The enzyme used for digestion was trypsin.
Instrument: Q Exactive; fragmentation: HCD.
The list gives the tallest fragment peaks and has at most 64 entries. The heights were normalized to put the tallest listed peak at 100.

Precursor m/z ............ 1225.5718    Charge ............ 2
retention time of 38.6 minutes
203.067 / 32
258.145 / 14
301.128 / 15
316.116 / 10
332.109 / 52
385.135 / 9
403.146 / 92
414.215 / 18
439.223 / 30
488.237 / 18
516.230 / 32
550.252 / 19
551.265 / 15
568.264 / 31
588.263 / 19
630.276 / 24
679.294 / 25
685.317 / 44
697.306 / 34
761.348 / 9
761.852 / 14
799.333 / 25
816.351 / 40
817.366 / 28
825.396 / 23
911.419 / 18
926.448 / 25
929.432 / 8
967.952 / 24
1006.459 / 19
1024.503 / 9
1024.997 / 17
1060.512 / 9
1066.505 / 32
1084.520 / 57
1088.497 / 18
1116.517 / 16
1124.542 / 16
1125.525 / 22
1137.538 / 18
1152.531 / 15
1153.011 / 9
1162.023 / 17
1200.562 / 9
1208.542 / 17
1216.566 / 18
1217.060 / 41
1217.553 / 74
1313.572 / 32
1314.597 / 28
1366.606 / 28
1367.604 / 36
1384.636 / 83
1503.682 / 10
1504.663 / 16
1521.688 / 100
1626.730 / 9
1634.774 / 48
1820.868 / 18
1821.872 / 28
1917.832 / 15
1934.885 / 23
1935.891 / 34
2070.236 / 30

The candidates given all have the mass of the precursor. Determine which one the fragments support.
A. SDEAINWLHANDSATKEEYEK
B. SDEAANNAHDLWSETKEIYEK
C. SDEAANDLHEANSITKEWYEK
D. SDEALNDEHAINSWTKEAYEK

A: SDEAINWLHANDSATKEEYEK.

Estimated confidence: 99%
Annotation: 203.067: b_2, 258.145: y_2-H2O, 301.128: NW internal, 316.116: DEA internal, 332.109: b_3, 385.135: b_4-H2O, 403.146: b_4, 414.215: INW internal, 439.223: y_3, 488.237: a_5, 516.230: b_5, 550.252: y_4-H2O, 568.264: y_4, 630.276: b_6, 679.294: y_5-H2O, 697.306: y_5, 761.348: y_13 2+, 761.852: y_13 2+ M+1, 799.333: b_7-NH3, 816.351: b_7, 825.396: y_6, 911.419: b_8-H2O, 926.448: y_7, 929.432: b_8, 967.952: y_16 2+, 1006.459: b_18 2+, 1024.503: y_17 2+, 1024.997: y_17 2+ M+1, 1066.505: b_9, 1084.520: y_9, 1124.542: y_19 2+, 1137.538: b_10, 1216.566: precursor-H2O 2+, 1217.060: precursor-NH3 2+, 1217.553: precursor-NH3 2+ M+1, 1313.572: y_11, 1366.606: b_12, 1367.604: y_12-NH3, 1384.636: y_12, 1503.682: y_13-H2O, 1504.663: y_13-NH3, 1521.688: y_13, 1634.774: y_14, 1820.868: y_15, 1821.872: y_15 M+1, 1934.885: y_16, 1935.891: y_16 M+1